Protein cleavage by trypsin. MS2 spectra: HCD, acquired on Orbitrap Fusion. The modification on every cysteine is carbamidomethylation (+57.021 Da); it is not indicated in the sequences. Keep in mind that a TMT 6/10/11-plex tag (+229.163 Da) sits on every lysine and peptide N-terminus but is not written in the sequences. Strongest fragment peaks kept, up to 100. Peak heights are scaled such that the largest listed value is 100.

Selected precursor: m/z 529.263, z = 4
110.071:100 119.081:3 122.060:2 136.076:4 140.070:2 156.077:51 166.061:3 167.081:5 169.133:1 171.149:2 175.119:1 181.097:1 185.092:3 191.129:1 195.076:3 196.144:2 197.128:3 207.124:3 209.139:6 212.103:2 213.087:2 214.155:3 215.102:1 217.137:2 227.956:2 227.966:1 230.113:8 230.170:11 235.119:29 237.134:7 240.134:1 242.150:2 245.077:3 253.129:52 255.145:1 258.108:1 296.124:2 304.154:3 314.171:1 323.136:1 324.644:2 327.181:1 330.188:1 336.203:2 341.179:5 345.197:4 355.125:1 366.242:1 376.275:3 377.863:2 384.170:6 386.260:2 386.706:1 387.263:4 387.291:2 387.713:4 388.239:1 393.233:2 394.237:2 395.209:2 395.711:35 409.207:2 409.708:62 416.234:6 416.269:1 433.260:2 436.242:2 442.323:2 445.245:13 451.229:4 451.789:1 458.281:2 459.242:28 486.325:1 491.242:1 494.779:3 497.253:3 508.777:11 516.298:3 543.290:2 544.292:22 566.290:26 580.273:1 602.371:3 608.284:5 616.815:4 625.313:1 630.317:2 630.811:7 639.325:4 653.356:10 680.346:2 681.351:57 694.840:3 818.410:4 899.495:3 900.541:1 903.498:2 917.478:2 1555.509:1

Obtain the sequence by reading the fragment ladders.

Charge 4+ and m/z 529.263 put the neutral mass of the precursor at 2113.023 Da.

Reading from the C-terminal end, the y series starts at water plus a proton (19.018):
y1 156.077: +137.059 = H
y2 253.129: +97.052 = P
y3 384.170: +131.041 = M
y4 497.253: +113.083 = L/I
y5 625.313: +128.060 = Q
From the last y ion to the intact peptide (MH+): 1488.72 = a gap of unknown composition

In the b series, reading runs from the N-terminus and begins at a proton (1.007):
b1 345.197: +344.190 = D with the terminal +229.16
b2 416.234: +71.037 = A
b3 544.292: +128.058 = Q
b4 681.351: +137.059 = H
b5 818.410: +137.059 = H
b6 917.478: +99.068 = V

The complement of y 625.313 lies 572.25 from b 917.478: a gap of unknown composition

Putting the steps together: DAQHHV[572.25]QLMPH. This is not a full sequence. Any L could be I.

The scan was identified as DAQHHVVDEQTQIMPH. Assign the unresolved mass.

VDEQT weighs 572.244, for the gap of 572.25.
Peptide mass: 2113.021 Da (calculated).

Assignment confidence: 99%
Peak annotations: [(156.077, "y1"), (253.129, "y2"), (384.170, "y3"), (497.253, "y4"), (625.313, "y5"), (345.197, "b1"), (416.234, "b2"), (544.292, "b3"), (681.351, "b4"), (341.179, "b4^2"), (818.410, "b5"), (409.708, "b5^2"), (917.478, "b6"), (459.242, "b6^2"), (508.777, "b7^2"), (566.290, "b8^2"), (377.863, "b8^3"), (630.811, "b9^2"), (694.840, "b10^2"), (235.119, "y2-18"), (608.284, "y5-17"), (388.239, "a2"), (516.298, "a3"), (653.356, "a4"), (209.139, "int. HV-28"), (212.103, "int. QT-18"), (214.155, "int. QI-28"), (215.102, "int. VD"), (230.113, "int. QT"), (237.134, "int. HV"), (242.150, "int. QI"), (245.077, "int. DE"), (258.108, "int. EQ"), (314.171, "int. VVD"), (336.203, "int. HVV"), (451.229, "int. HVVD"), (110.071, "Imm-H"), (230.170, "intact tag")]